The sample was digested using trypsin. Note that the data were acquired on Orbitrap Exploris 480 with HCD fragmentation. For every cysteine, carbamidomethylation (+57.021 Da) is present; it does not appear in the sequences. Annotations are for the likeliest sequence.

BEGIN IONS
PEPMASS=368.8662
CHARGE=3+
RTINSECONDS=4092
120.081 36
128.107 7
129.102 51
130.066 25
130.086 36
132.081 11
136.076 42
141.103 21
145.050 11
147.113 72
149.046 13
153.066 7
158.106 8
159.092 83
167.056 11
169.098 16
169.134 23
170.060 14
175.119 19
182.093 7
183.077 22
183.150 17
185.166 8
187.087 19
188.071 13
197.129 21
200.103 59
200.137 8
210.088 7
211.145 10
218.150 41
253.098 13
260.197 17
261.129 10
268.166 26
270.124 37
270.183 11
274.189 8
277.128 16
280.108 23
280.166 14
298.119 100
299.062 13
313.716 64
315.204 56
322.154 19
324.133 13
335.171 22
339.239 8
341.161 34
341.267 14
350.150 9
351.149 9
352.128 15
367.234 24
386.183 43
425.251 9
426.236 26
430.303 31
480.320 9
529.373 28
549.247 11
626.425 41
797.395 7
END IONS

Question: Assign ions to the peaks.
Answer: W immonium (159.092) | y_1 (147.113) | b_2 (200.103) | y_3 (315.204) | y_1-H2O (129.102) | b_3 (386.183) | Y immonium (136.076) | y_2 (218.150) | y_1-NH3 (130.086) | y_4-NH3 (426.236) | b_2-NH3 (183.077) | b_4 (549.247) | y_4-H2O (425.251) | y_3++ (158.106) | b_2-H2O (182.093)

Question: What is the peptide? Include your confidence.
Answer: AQWYLQPAK
Reliability: 99%

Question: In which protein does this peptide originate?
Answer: Low molecular mass lipoprotein 3 (LP3, Q00802), residues 195 to 203; it is shared, with other genes numbering 6.